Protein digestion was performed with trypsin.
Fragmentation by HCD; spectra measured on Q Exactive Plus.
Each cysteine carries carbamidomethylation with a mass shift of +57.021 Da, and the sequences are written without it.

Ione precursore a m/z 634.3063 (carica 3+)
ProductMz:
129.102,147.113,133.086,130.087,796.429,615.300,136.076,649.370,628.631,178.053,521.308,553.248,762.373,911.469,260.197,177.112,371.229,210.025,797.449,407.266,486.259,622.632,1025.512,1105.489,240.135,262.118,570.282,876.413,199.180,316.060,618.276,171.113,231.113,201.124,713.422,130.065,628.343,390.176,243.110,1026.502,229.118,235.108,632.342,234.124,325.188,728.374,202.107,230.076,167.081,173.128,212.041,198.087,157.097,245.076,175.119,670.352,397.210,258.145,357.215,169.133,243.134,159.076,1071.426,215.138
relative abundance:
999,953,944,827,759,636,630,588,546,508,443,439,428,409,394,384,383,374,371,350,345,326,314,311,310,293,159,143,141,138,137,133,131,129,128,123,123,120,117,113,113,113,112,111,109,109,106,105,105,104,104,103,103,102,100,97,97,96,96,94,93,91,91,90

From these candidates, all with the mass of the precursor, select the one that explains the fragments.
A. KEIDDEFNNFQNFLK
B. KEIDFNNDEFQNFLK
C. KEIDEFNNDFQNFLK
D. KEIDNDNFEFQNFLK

Choice C, KEIDEFNNDFQNFLK.

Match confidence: 99%
Assignments: {"129.10": "y1-H2O", "130.09": "y1-NH3", "147.11": "y1", "177.11": "b3-H2O²⁺", "201.12": "int(ID-CO)", "215.14": "int(EI-CO)", "229.12": "int(ID)", "230.08": "int(ND)", "234.12": "int(FN-CO)", "240.14": "b2-H2O", "243.11": "int(QN)", "243.13": "int(EI)", "245.08": "int(DE)", "258.15": "b2", "260.20": "y2", "262.12": "int(FN)", "325.19": "y5²⁺", "371.23": "b3", "390.18": "int(FQN)", "407.27": "y3", "486.26": "b4", "521.31": "y4", "553.25": "b9²⁺", "570.28": "y9²⁺", "615.30": "b5", "618.28": "b10-NH3²⁺", "628.63": "precursor-NH3³⁺", "632.34": "y5-NH3", "649.37": "y5", "762.37": "b6", "796.43": "y6", "876.41": "b7", "911.47": "y7", "1025.51": "y8", "1105.49": "b9"}